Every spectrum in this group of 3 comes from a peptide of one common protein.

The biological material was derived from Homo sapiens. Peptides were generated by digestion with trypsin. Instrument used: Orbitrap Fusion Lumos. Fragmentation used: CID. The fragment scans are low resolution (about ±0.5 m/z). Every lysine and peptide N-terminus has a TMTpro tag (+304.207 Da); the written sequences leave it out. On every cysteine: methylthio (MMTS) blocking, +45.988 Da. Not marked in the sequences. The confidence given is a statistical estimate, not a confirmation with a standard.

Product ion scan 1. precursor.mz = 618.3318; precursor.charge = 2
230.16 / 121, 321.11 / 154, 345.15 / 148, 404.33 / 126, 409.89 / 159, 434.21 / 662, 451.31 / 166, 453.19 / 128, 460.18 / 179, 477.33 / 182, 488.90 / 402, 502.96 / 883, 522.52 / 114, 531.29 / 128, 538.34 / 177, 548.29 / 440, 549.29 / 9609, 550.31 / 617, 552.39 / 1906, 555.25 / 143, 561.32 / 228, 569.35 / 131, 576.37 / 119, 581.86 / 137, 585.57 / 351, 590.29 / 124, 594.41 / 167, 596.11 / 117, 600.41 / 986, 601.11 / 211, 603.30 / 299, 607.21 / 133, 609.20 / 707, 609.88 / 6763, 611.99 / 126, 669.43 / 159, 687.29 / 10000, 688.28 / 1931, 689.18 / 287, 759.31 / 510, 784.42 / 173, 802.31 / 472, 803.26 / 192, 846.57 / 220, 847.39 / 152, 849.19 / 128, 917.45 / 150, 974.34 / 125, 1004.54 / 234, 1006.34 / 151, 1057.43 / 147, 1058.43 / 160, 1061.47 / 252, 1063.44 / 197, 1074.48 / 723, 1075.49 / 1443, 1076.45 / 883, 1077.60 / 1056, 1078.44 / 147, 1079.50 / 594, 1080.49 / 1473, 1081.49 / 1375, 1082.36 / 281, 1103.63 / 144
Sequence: EDPISAGSR
Assignment confidence: confident
Explained peaks: y7+ 687.29 | y8+ 802.31 | b1+ 434.21 | b2+ 549.29 | b4+ 759.31 | b5+ 846.57 | b8+ 1061.47 | precursor-H2O++ 609.20 | b2+ isotope 550.31 | y7+ isotope 688.28 | y8+ isotope 803.26 | b5+ isotope 847.39

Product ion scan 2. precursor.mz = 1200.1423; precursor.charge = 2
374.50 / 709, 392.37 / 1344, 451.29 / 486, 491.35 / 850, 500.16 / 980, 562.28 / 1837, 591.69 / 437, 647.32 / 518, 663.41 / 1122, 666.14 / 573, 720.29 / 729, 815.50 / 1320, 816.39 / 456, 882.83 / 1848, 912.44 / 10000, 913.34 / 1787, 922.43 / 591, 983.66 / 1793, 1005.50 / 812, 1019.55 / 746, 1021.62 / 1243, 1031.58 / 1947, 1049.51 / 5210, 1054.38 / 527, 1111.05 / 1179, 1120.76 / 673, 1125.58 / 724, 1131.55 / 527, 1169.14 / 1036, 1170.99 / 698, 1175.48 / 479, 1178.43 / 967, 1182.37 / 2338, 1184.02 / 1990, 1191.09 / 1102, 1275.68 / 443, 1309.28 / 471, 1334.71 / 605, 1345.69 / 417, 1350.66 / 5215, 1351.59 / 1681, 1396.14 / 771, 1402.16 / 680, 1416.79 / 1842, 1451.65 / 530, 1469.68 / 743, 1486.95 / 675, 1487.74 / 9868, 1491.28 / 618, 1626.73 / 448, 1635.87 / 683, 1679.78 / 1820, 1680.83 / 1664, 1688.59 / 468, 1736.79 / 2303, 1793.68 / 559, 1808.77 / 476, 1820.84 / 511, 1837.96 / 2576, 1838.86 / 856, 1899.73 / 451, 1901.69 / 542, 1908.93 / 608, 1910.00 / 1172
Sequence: SVATGPMTPQAAAPPAFPEVR
Assignment confidence: confident
Explained peaks: y4+ 500.16 | y5+ 647.32 | y7+ 815.50 | y8+ 912.44 | y9+ 983.66 | y11+ 1125.58 | y13+ 1350.66 | y14+ 1451.65 | y16+ 1679.78 | y17+ 1736.79 | y18+ 1837.96 | y19+ 1908.93 | b1+ 392.37 | b2+ 491.35 | b3+ 562.28 | b4+ 663.41 | b5+ 720.29 | b8+ 1049.51 | b11+ 1345.69 | b12+ 1416.79 | b13+ 1487.74 | y18-NH3+ 1820.84 | b8-H2O+ 1031.58 | b13-H2O+ 1469.68 | a8+ 1021.62 | precursor-H2O++ 1191.09 | y7+ isotope 816.39 | y8+ isotope 913.34 | y13+ isotope 1351.59 | y16+ isotope 1680.83 | y18+ isotope 1838.86

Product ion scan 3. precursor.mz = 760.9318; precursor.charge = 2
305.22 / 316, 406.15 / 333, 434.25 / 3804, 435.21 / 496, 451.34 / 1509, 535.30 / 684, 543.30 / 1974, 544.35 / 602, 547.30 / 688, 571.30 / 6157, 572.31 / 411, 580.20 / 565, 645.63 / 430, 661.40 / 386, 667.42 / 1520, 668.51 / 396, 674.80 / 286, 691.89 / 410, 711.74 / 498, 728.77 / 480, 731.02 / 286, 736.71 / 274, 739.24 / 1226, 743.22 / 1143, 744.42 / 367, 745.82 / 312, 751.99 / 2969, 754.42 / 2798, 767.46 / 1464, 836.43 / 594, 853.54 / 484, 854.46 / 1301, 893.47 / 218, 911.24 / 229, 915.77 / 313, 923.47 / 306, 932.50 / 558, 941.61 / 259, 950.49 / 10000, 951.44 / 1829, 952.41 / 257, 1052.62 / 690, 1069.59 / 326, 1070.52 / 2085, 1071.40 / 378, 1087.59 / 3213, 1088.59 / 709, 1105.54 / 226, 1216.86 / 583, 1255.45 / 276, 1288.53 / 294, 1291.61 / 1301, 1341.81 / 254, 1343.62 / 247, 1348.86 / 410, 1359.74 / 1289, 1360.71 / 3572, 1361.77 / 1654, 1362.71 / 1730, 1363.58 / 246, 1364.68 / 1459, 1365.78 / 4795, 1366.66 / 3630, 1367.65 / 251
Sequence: EHPVSSEK
Assignment confidence: confident
Explained peaks: y1+ 451.34 | y3+ 667.42 | y4+ 754.42 | y5+ 853.54 | y6+ 950.49 | y7+ 1087.59 | b1+ 434.25 | b2+ 571.30 | b4+ 767.46 | b5+ 854.46 | b6+ 941.61 | b7+ 1070.52 | y6-H2O+ 932.50 | y7-H2O+ 1069.59 | b6-H2O+ 923.47 | b7-H2O+ 1052.62 | a2+ 543.30 | precursor-H2O++ 751.99 | b1+ isotope 435.21 | b2+ isotope 572.31 | y6+ isotope 951.44 | b7+ isotope 1071.40 | y7+ isotope 1088.59

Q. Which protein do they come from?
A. G protein-regulated inducer of neurite outgrowth 1 (GPRIN1, Q7Z2K8).

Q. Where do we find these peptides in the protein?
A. EHPVSSEK (265-272), EDPISAGSR (464-472), SVATGPMTPQAAAPPAFPEVR (870-890).

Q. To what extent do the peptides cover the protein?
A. covered=38; length=1008 residues; coverage=4%